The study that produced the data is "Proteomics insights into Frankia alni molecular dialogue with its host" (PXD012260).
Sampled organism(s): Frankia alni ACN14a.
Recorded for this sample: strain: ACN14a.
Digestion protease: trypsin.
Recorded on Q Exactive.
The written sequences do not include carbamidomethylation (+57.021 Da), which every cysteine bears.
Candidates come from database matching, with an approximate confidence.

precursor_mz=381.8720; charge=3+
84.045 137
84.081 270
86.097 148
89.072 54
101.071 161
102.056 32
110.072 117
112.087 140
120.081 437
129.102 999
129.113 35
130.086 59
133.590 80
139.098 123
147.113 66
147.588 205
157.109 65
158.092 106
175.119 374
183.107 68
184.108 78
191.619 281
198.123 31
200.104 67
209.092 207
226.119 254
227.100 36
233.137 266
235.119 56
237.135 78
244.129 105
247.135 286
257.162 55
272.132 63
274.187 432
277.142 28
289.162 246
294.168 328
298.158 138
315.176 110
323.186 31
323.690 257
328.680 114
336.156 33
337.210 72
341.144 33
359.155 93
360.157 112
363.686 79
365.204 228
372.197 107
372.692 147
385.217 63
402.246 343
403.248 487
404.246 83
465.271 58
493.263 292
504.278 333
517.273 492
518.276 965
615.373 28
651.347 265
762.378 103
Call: RHAQFTEVR
Posterior probability: 0.99
Modified residues: none
Formula: C49H78N18O14
Share of listed intensity explained: 39%
Bond coverage: 6 of 8
Protein's organism: Frankia alni
Neutral mass: 1142.594 Da
Explained peaks: 120.081 imm(F), 274.187 y2, 175.119 y1, 504.278 y4, 294.168 b2, 493.263 b4, 247.135 b4^2+, 651.347 y5, 365.204 b3, 147.588 b2^2+, 101.071 imm(Q), 112.087 imm(R-NH3), 84.045 imm(E-H2O), 110.072 imm(H), 158.092 y1-NH3, 244.129 y4-NH3^2+, 762.378 y6-NH3, 337.210 a3, 183.107 b3^2+, 157.109 y1-H2O, 385.217 y3-H2O, 465.271 a4, 257.162 y2-NH3, 129.113 a1, 102.056 imm(E), 277.142 b2-NH3